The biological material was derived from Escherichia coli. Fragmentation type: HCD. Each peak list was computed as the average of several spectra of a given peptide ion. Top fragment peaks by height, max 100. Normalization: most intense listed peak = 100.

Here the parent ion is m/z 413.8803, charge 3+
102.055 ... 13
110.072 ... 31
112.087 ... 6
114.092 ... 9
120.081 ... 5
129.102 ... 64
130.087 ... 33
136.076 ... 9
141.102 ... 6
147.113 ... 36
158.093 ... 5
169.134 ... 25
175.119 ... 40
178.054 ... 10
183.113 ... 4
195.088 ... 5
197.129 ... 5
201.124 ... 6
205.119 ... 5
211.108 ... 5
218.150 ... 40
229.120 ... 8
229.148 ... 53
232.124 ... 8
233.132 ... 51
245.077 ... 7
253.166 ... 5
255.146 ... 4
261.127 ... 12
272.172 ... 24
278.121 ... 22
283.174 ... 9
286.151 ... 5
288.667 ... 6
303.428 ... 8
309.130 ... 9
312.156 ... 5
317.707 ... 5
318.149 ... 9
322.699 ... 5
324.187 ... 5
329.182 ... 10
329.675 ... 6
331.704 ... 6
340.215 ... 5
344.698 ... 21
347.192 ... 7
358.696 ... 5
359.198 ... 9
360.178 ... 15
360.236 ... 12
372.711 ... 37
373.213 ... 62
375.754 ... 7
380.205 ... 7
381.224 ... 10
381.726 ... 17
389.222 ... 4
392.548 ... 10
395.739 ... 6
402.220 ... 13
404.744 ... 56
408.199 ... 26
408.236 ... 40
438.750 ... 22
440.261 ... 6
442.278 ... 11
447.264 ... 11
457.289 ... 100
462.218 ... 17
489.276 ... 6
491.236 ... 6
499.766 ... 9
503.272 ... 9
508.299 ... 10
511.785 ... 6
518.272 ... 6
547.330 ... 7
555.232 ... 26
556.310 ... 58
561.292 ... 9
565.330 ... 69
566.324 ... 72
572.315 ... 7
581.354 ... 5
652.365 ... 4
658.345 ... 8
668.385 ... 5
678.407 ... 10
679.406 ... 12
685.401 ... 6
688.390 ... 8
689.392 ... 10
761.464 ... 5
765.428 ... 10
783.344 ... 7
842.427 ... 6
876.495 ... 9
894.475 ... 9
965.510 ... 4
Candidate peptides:
  HGNVM[+15.9949]LDPGKR | near certain
Theoretical neutral mass: 1238.6190 Da | Explained intensity: 25% | From protein: Transcriptional regulatory protein QseB (qseB, P52076) | Position in protein: 129-139 | Order taken from the database: H1-G2, G9-K10
Fragment annotation: 175.119 (y1 +R); 360.236 (y3 +GK); 457.289 (y4 +P); 229.148 (y4++); 572.315 (y5 +D); 685.401 (y6 +L); 195.088 (b2 +HG); 309.130 (b3 +N); 408.199 (b4 +V); 555.232 (b5 +M[+15.9949]); 278.121 (b5++); 783.344 (b7 +LD); 158.093 (y1-NH3); 440.261 (y4-NH3); 491.236 (b5-CH4SO); 380.205 (a4); 392.548 (parent-CH4SO+++); 283.174 (internal-PGK); 110.072 (immonium H); 112.087 (immonium R-NH3)